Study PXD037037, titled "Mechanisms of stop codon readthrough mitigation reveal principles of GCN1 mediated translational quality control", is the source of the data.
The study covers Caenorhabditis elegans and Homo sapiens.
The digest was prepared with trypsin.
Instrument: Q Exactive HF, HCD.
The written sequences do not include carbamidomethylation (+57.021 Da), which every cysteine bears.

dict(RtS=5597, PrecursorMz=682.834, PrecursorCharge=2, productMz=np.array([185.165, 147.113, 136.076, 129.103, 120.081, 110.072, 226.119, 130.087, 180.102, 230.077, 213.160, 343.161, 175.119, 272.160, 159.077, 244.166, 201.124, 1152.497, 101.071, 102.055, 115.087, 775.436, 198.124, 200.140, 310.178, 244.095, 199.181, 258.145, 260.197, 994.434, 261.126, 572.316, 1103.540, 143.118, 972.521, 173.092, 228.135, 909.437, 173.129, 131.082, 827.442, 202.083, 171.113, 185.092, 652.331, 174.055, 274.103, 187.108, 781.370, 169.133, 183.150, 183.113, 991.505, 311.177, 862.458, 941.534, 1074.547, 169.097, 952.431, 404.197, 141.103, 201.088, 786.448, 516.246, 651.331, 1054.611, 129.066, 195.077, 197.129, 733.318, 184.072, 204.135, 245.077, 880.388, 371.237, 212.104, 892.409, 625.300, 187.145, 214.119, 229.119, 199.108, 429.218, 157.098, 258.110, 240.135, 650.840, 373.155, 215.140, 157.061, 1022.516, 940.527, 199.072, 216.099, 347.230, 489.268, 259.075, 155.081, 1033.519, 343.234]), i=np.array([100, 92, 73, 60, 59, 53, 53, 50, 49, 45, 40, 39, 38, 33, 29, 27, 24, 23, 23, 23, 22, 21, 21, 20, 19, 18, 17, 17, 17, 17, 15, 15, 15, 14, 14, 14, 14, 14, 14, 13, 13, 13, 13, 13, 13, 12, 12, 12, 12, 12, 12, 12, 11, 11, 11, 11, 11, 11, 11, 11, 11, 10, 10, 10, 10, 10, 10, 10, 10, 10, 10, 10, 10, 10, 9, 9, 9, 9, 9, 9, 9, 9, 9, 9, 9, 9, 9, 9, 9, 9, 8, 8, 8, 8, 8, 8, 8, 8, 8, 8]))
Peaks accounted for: 147.113 (y(1) +K), 489.268 (y(4) +NVE), 652.331 (y(5) +Y), 781.370 (y(6) +E), 909.437 (y(7) +Q), 1022.516 (y(8) +L), 230.077 (b(2) +ND), 343.161 (b(3) +L), 129.103 (y(1)-H2O), 130.087 (y(1)-NH3), 258.145 (y(2)-H2O), 892.409 (y(7)-NH3), 202.083 (a(2)), 101.071 (Imm-Q), 102.055 (Imm-E), 136.076 (Imm-Y)
Leading candidate: NDLLQEYNVEK 85%
Observed mass: 1363.653 Da